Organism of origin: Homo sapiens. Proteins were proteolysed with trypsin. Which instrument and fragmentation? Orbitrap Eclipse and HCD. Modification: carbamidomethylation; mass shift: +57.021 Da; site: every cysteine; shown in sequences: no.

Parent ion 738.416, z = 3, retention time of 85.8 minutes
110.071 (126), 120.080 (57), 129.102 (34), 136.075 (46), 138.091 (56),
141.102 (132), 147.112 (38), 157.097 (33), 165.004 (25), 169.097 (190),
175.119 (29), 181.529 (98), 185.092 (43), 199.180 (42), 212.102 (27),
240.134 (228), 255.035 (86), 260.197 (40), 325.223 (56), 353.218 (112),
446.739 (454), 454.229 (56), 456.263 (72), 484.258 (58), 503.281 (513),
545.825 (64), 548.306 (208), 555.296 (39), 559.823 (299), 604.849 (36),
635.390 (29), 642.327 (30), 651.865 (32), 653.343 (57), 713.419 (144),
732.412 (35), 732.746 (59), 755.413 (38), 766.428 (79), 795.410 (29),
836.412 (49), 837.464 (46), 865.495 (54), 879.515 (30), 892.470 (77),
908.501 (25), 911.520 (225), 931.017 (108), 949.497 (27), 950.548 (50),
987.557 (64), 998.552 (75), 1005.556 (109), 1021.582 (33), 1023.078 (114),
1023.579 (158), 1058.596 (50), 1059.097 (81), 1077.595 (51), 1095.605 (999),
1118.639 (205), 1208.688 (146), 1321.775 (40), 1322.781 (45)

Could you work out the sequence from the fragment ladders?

Given a precursor m/z of 738.416 and a charge of 3+, the neutral mass equals 2212.226 Da.

Starting from water plus a proton (19.018), the y series reads from the C-terminus:
y1 147.112: +128.094 = K
y2 260.197: +113.085 = L/I
y? 713.419: +453.222 = a gap that this step does not resolve
y? 911.520: +198.101 = a gap that fits P + T (order open)
y? 998.552: +87.032 = S
y? 1095.605: +97.053 = P
y? 1208.688: +113.083 = L/I
y? 1321.775: +113.087 = L/I
Delta mass, final y ion to intact peptide (MH+): 891.46 = a gap that this step does not resolve

b-ion series, N-terminus onward, starting at 1.007 (a proton):
b2 169.097: +168.090 = a gap that fits A + P (order open)
b3 240.134: +71.037 = A
b4 353.218: +113.084 = L/I
b5 484.258: +131.040 = M
b6 555.296: +71.038 = A
b7 642.327: +87.031 = S
b8 755.413: +113.086 = L/I
b9 892.470: +137.057 = H
b10 1005.556: +113.086 = L/I
b11 1118.639: +113.083 = L/I

These singly charged ions give only part of the sequence: [gap 168.090]ALMASLHLLPS[gap 198.101][gap 453.222]LK. L = Leu or Ile.

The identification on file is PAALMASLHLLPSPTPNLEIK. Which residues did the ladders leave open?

The gap of 168.090 is PA, calculated 168.090.
The gap of 198.101 is PT, calculated 198.100.
The gap of 453.222 is PNLE, calculated 453.222.
Total: 2212.229 Da calculated, 2212.226 Da from the precursor.

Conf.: near certain
Marked peaks: 110.071 [imm H] | 129.102 [y1-H2O] | 141.102 [a2] | 147.112 [y1] | 157.097 [PS-CO internal] | 169.097 [b2] | 185.092 [PS internal] | 212.102 [PN internal] | 240.134 [b3] | 260.197 [y2] | 325.223 [a4] | 353.218 [b4] | 446.739 [b9²⁺] | 454.229 [PNLE internal] | 456.263 [y8²⁺] | 484.258 [b5] | 503.281 [b10²⁺] | 548.306 [y10²⁺] | 555.296 [b6] | 559.823 [b11²⁺] | 604.849 [y11²⁺] | 642.327 [b7] | 651.865 [b13²⁺] | 713.419 [y6] | 732.412 [parent-H2O³⁺] | 732.746 [parent-NH3³⁺] | 755.413 [b8] | 865.495 [y16²⁺] | 892.470 [b9] | 911.520 [y8] | 931.017 [y17²⁺] | 987.557 [y18²⁺] | 998.552 [y9] | 1005.556 [b10] | 1023.078 [y19²⁺] | 1023.579 [y19²⁺ isotope] | 1058.596 [y20²⁺] | 1059.097 [y20²⁺ isotope] | 1077.595 [y10-H2O] | 1095.605 [y10] | 1118.639 [b11] | 1208.688 [y11] | 1321.775 [y12] | 1322.781 [y12 isotope]